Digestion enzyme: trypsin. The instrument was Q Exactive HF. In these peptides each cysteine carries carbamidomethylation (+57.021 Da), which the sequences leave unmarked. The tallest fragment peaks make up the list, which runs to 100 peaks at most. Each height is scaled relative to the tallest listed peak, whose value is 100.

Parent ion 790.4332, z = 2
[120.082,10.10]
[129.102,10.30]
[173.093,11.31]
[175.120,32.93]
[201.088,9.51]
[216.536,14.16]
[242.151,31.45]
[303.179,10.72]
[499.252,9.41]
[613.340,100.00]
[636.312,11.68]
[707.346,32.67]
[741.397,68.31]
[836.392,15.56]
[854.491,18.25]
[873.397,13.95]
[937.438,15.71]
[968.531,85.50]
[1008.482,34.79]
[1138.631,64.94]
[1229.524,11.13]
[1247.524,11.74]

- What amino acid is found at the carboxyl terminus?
  Residue: arginine (R).

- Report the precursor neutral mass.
  Using (m/z − 1.00728) × 2, the mass is 1578.852 Da.

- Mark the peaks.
  175.120: y1 | 613.340: y6 | 741.397: y8 | 854.491: y9 | 968.531: y10 | 1138.631: y12 | 201.088: b2 | 499.252: b5 | 173.093: a2 | 242.151: internal-LQ

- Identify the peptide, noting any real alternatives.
  AELQGINLGAPGGNLR (99%)
Likely co-fragmented peptide: AYMTSHSIPDGSIATEAFGEQR (3+), giving 303.179: y2 | 636.312: y5 | 707.346: y6 | 836.392: y7 | 937.438: y8 | 1008.482: y9